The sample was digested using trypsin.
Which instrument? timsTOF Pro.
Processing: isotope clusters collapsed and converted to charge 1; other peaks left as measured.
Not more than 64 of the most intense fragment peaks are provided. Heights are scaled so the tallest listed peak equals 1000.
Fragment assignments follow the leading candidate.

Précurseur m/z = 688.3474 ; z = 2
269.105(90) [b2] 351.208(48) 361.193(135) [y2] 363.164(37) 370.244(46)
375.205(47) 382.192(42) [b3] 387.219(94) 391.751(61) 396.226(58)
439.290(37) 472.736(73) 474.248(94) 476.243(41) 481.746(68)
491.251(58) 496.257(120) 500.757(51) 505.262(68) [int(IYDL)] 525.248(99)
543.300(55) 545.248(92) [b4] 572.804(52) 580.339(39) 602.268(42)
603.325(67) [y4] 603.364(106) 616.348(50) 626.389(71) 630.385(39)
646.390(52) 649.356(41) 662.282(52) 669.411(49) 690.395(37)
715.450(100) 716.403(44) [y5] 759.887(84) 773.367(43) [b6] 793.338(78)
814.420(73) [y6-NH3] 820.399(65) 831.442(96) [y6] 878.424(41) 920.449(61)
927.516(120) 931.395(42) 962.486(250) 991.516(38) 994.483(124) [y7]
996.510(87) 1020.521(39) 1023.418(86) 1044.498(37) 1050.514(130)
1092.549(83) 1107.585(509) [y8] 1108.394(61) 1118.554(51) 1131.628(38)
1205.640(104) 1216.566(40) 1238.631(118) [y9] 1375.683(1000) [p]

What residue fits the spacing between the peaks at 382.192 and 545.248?
The gap comes to 163.056. The residue that fits is tyrosine (Y), residue mass 163.063.

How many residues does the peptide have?
10 residues in total.

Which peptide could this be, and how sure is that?
#1 HMIYDLIEWR	99%

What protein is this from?
Dedicator of cytokinesis protein 1 (DOCK1, Q14185), residues 120 to 129.